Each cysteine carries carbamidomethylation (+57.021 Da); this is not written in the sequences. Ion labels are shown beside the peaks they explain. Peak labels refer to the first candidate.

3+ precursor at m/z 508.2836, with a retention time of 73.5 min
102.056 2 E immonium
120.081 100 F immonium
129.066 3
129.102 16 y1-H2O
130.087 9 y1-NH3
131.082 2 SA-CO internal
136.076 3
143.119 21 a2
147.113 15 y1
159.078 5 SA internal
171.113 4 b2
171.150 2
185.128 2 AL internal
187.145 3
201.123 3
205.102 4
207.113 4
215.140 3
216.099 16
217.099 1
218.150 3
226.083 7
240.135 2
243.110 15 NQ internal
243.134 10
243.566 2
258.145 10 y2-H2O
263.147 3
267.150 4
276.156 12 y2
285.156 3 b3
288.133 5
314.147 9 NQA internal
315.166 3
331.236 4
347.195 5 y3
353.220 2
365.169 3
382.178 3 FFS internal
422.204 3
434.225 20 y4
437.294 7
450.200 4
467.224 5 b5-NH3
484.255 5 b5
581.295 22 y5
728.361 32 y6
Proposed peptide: GLNQALVVFFSAEK
ID confidence: 99%
Modified residues: none | Mass error: +6.5 ppm | Backbone bonds with an ion: 9 of 13 | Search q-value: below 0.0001 | Order not fixed by the main ion series: G1-L2, Q4-A5, L6-V8

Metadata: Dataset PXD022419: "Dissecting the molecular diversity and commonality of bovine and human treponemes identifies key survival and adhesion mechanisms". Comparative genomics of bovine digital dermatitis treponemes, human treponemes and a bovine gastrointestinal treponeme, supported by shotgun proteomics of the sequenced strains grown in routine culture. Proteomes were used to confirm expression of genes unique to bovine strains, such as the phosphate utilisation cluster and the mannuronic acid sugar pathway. Recorded for this sample: material: cell pellet. Protease for the digest: trypsin. The experiment used Q Exactive as its mass spectrometer.